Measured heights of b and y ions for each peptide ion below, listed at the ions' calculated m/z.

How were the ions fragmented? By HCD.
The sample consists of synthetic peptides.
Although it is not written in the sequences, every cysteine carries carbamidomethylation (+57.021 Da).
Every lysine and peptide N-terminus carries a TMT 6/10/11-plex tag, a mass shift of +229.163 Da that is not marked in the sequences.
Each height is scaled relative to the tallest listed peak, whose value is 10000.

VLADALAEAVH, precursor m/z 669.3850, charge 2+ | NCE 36
• 156.077 — 10000 y1
• 255.145 — 1400 y2
• 326.182 — 500 y3
• 329.239 — 900 b1
• 442.323 — 800 b2
• 455.225 — 100 y4
• 513.360 — 400 b3
• 526.262 — 100 y5
• 628.387 — 1600 b4
• 699.424 — 2400 b5
• 812.508 — 1300 b6
• 883.545 — 700 b7
• 1012.588 — 700 b8
• 1083.625 — 400 b9

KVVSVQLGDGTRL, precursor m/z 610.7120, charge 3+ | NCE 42
• 132.102 — 200 y1
• 288.203 — 500 y2
• 294.218 — 4600 b1++
• 343.752 — 5200 b2++
• 389.251 — 200 y3
• 393.286 — 4900 b3++
• 436.802 — 8101 b4++
• 446.272 — 10000 y4
• 486.336 — 3401 b5++
• 550.366 — 5098 b6++
• 561.299 — 300 y5
• 587.428 — 1500 b1
• 606.908 — 600 b7++
• 618.321 — 2900 y6
• 635.418 — 300 b8++
• 686.497 — 900 b2
• 692.932 — 1200 b9++
• 721.443 — 400 b10++
• 731.405 — 1300 y7
• 771.966 — 300 b11++
• 785.565 — 700 b3
• 859.463 — 900 y8
• 872.597 — 1100 b4
• 958.532 — 400 y9
• 971.665 — 500 b5
• 1045.564 — 1000 y10
• 1099.724 — 300 b6
• 1144.632 — 500 y11
• 1243.700 — 500 y12

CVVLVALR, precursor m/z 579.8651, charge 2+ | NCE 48
• 175.119 — 10000 y1
• 288.203 — 900 y2
• 359.240 — 1000 y3
• 390.201 — 6001 b1
• 458.309 — 700 y4
• 489.269 — 5801 b2
• 571.393 — 600 y5
• 588.338 — 7598 b3
• 670.461 — 600 y6
• 701.422 — 5098 b4
• 769.529 — 600 y7
• 800.490 — 1200 b5
• 871.527 — 300 b6

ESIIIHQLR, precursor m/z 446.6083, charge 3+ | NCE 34
• 175.119 — 4199 y1
• 277.164 — 2800 y4++
• 288.203 — 1100 y2
• 333.706 — 400 y5++
• 359.213 — 4199 b1
• 416.262 — 3301 y3
• 446.245 — 10000 b2
• 461.782 — 200 b6++
• 525.811 — 200 b7++
• 553.320 — 7002 y4
• 559.329 — 9199 b3
• 582.353 — 200 b8++
• 666.405 — 3401 y5
• 672.413 — 5098 b4
• 779.489 — 700 y6
• 785.497 — 800 b5

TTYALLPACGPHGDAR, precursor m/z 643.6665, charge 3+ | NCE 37
• 175.119 — 2700 y1
• 246.156 — 5098 y2
• 278.135 — 400 y5++
• 326.662 — 300 y6++
• 331.218 — 500 b1
• 355.172 — 300 y7++
• 418.204 — 600 y4
• 432.266 — 800 b2
• 435.188 — 800 y8++
• 470.706 — 400 y9++
• 519.233 — 1500 y10++
• 555.263 — 400 y5
• 575.775 — 100 y11++
• 595.329 — 2900 b3
• 652.316 — 1100 y6
• 666.366 — 10000 b4
• 709.338 — 2400 y7
• 779.450 — 7998 b5
• 842.422 — 200 b14++
• 869.368 — 1700 y8
• 892.534 — 2400 b6
• 940.405 — 1300 y9
• 1037.458 — 5601 y10
• 1060.624 — 100 b8
• 1150.542 — 300 y11

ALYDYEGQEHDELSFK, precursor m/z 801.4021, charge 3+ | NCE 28
• 376.276 — 3501 y1
• 523.344 — 4299 y2
• 552.798 — 6499 y7++
• 577.355 — 1100 b3
• 610.376 — 10000 y3
• 617.319 — 900 y8++
• 692.382 — 6001 b4
• 709.859 — 3101 y10++
• 718.338 — 5098 b10++
• 723.460 — 4900 y4
• 775.852 — 7798 b11++
• 840.373 — 9902 b12++
• 852.503 — 4700 y5
• 855.445 — 1500 b5
• 855.912 — 3501 y12++
• 896.915 — 6899 b13++
• 940.431 — 1500 b14++
• 967.530 — 7500 y6
• 984.488 — 3601 b6
• 994.957 — 1000 y14++
• 1051.499 — 1200 y15++
• 1104.589 — 2000 y7
• 1169.568 — 1200 b8
• 1298.610 — 2600 b9

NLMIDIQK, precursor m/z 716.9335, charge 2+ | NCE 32
• 344.213 — 5298 b1
• 376.276 — 4600 y1
• 457.297 — 5400 b2
• 504.334 — 3701 y2
• 588.338 — 6001 b3
• 617.418 — 8799 y3
• 701.422 — 3301 b4
• 732.445 — 4800 y4
• 816.449 — 10000 b5
• 845.529 — 3601 y5
• 929.533 — 2400 b6
• 976.570 — 3799 y6
• 1057.591 — 1600 b7
• 1089.654 — 2200 y7

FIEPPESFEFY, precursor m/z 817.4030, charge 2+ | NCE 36
• 182.081 — 900 y1
• 329.150 — 900 y2
• 377.239 — 1899 b1
• 490.323 — 2100 b2
• 619.365 — 10000 b3
• 716.418 — 2000 b4
• 942.513 — 1500 b6
• 1015.441 — 100 y8
• 1029.545 — 1700 b7
• 1176.614 — 300 b8
• 1305.656 — 700 b9

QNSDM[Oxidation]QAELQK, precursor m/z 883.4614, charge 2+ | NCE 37
• 358.229 — 5498 b1
• 376.276 — 6802 y1
• 472.272 — 3101 b2
• 504.334 — 5000 y2
• 559.304 — 1600 b3
• 617.418 — 5200 y3
• 674.331 — 10000 b4
• 746.461 — 2800 y4
• 817.498 — 2900 y5
• 821.366 — 600 b5
• 945.557 — 1801 y6
• 949.425 — 600 b6
• 1020.462 — 600 b7
• 1092.592 — 600 y7
• 1149.504 — 1300 b8
• 1262.588 — 500 b9
• 1294.651 — 300 y9
• 1390.647 — 300 b10
• 1408.694 — 400 y10

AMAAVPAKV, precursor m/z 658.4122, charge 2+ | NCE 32
• 301.207 — 2400 b1
• 432.248 — 2000 b2
• 475.344 — 600 y2
• 503.285 — 2100 b3
• 574.322 — 4600 b4
• 599.873 — 2600 b8++
• 643.434 — 10000 y4
• 673.390 — 7598 b5
• 742.502 — 1500 y5
• 813.540 — 1600 y6
• 884.577 — 1300 y7
• 1015.617 — 1400 y8

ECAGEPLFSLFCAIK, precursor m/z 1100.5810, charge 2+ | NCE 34
• 359.213 — 2300 b1
• 376.276 — 8398 y1
• 489.360 — 2200 y2
• 519.243 — 1899 b2
• 560.397 — 1899 y3
• 590.281 — 2000 b3
• 647.302 — 1700 b4
• 720.428 — 2300 y4
• 776.345 — 10000 b5
• 867.496 — 2300 y5
• 873.397 — 500 b6
• 980.580 — 900 y6
• 986.481 — 2000 b7
• 1067.612 — 2100 y7
• 1133.550 — 900 b8
• 1214.681 — 1100 y8
• 1220.582 — 700 b9
• 1333.666 — 800 b10
• 1424.817 — 3000 y10